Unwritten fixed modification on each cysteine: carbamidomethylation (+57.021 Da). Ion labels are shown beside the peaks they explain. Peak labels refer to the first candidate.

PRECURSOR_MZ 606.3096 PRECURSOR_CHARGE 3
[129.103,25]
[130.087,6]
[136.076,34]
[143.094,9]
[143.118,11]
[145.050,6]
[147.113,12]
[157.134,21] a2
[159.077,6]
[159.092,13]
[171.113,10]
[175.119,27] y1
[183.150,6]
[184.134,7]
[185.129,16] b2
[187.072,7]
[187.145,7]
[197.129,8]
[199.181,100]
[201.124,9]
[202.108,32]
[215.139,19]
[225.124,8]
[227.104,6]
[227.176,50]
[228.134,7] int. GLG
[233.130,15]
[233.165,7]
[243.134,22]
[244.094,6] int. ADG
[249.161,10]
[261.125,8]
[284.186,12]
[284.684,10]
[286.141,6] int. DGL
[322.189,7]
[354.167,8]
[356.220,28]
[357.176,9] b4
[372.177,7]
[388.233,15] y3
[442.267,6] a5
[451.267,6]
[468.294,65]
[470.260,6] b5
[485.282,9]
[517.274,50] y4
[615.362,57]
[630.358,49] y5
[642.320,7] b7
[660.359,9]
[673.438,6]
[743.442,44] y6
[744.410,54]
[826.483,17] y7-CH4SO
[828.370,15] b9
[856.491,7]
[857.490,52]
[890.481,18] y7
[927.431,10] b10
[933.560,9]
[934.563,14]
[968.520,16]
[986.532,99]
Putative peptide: IADGLGDGEVM(ox)LLENVR
Posterior probability: 0.99
Lower-ranked matches: nothing close
Mods: oxidation on M11 | Calculated monoisotopic mass: 1815.9037 Da | Precursor mass error: +1.8 ppm | Share of listed intensity explained: 26% | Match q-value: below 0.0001 | Source protein: Phosphoglycerate kinase (Esi_0151_0005, D8LFP9) | Species: Ectocarpus siliculosus | Observed mass: 1815.907 Da | Order not fixed by the main ion series: I1-A2, D3-G4, G6-D7, G8-E9, N15-V16
Further peaks fit a co-eluting peptide: LIELEFPPVR (2+, m/z 606.85): b2 227.176, b3 356.220, y4 468.294, y5 615.362, y6 744.410, y7 857.490, y8 986.532

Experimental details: organism=Ectocarpus siliculosus. Recorded for this sample: strain: Ec32; material: histones from isolated nuclei; extract: acid-extracted histones, SDS-PAGE gel band, protease digest. Digestion was done with trypsin. MS instrument: Q Exactive HF-X | fragmentation: HCD.